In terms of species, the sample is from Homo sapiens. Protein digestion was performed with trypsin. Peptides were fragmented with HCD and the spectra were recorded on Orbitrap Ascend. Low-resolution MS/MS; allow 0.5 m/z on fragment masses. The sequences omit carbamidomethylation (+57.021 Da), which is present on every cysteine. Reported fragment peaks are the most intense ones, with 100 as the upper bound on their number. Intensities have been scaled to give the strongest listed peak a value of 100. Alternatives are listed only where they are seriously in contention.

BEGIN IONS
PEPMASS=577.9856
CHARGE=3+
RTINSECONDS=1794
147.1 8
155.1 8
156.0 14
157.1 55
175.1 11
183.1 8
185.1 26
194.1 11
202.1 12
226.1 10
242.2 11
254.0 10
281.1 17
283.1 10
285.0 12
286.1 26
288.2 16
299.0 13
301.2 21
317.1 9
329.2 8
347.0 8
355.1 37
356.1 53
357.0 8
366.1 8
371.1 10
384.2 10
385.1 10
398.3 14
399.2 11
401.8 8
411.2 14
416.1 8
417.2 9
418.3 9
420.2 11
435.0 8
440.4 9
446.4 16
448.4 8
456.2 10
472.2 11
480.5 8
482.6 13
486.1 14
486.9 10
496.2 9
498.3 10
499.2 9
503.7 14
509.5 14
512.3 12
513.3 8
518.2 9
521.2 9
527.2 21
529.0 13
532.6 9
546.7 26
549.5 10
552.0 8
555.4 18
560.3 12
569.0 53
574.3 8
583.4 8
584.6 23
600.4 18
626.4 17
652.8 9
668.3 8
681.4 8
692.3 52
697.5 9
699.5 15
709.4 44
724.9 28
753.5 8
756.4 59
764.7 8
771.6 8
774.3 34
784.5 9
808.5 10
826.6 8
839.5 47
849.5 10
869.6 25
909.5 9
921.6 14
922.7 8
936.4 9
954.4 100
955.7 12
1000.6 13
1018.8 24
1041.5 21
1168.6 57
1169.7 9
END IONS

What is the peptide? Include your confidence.
ALVSGK[Label:13C(6)15N(2)]PAESSAVAATEK[Label:13C(6)15N(2)], probability 99%

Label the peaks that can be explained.
155.1 -> y1, 157.1 -> a2, 185.1 -> b2, 371.1 -> b4, 456.2 -> y4, 518.2 -> b11++, 527.2 -> y5, 626.4 -> y6, 652.8 -> y13++, 681.4 -> y14++, 697.5 -> y7, 724.9 -> y15++ or b16++, 774.3 -> y16++, 784.5 -> y8, 1000.6 -> y10, 1168.6 -> y12, 1169.7 -> y12 13C

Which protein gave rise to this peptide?
NADH dehydrogenase [ubiquinone] 1 alpha subcomplex subunit 7 (NDUFA7, O95182), residues 75 to 92.

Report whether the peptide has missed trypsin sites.
Missed cleavages: none.

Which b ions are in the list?
b2, b4 and b11.